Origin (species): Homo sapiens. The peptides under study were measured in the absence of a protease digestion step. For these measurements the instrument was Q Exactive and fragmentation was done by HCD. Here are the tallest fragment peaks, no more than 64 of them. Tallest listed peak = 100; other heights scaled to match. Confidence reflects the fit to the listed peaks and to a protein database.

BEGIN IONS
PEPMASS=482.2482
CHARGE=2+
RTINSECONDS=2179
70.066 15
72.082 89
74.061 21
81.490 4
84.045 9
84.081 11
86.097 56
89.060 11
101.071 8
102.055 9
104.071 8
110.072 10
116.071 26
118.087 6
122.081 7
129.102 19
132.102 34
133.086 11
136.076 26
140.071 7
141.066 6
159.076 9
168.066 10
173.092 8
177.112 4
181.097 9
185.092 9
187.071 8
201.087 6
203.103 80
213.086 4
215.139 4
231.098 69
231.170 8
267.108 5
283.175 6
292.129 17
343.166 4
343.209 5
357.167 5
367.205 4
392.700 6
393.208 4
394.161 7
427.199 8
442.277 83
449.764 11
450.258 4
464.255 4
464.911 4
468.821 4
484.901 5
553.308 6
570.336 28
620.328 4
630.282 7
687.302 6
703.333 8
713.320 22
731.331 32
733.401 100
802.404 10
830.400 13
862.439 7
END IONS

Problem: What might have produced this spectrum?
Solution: TEYQPRAV
Estimated confidence: 99%

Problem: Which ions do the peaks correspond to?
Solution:
imm. P 70.066
imm. V 72.082
a1 74.061
imm. E-H2O 84.045
imm. Q 101.071
imm. E 102.055
y1 118.087
imm. Y 136.076
a2 203.103
b2-H2O 213.086
b2 231.098
YQ internal 292.129
y6++ 367.205
b3 394.161
y4 442.277
y5-NH3 553.308
y5 570.336
y6 733.401
y7 862.439

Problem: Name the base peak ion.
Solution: The ion observed at m/z 733.401 is y6. It represents the last 6 residues (YQPRAV), charge 1+.